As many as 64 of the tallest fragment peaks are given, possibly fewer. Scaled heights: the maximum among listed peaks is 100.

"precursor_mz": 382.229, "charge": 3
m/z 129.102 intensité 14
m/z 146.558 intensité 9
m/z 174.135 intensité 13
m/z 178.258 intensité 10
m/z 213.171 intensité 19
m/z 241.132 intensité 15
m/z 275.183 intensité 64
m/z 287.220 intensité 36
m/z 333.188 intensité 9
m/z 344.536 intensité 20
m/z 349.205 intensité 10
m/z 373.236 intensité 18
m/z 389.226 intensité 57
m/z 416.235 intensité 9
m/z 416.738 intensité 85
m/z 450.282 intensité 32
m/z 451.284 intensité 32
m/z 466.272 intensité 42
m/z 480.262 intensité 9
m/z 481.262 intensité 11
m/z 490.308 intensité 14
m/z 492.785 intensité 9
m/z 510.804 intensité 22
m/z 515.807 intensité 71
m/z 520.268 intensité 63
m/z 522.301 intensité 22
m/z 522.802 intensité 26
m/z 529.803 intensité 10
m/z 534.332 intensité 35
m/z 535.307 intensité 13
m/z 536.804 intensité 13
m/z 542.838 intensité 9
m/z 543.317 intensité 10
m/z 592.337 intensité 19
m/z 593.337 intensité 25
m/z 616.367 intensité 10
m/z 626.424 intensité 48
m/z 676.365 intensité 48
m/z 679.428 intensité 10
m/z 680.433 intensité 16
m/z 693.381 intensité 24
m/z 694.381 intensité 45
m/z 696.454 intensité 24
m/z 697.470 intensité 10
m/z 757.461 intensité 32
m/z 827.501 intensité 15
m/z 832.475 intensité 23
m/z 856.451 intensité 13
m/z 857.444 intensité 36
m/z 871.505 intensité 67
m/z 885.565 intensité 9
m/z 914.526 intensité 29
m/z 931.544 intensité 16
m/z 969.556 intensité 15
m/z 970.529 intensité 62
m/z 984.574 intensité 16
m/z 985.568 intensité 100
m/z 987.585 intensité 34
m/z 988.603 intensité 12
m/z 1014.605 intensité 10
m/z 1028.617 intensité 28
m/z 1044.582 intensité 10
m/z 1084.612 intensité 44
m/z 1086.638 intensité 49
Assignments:
416.738,c6^2+
515.807,c8^2+
871.505,z7
275.183,c2
520.268,c4
389.226,c3
626.424,z5
676.365,c5
466.272,c7^2+
757.461,z6
1028.617,z8+H
832.475,c6
931.544,c7
241.132,b2-NH3
543.317,internal MRRV
Candidate peptides:
1. TRNMRRVVL	0.99
PTMs: none | Chemical formula: C47H89N19O12S | Matched intensity: 39% | Bond coverage: 7 of 8 | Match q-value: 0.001 | Protein: E3 ubiquitin-protein ligase RNF213 (RNF213, Q63HN8) | Protein's organism: Homo sapiens | Neutral mass: 1143.665 Da

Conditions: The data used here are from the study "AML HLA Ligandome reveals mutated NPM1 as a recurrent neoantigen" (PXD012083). Biological source: Homo sapiens. Cell lysis, HLA class I capture with W6/32 or HLA-DR capture with L243 on Protein A Sepharose, acetic acid elution, MWCO filtration, C18 StageTip desalting; nanoLC-MS/MS on in-house C18 columns, Orbitrap Elite (patients) or Fusion Lumos (cell lines). Sample details: clinical group: acute myeloid leukemia; extract: HLA-bound peptides (immunoprecipitation). These are peptides measured without any protease digest. The data were collected using EThcD fragmentation.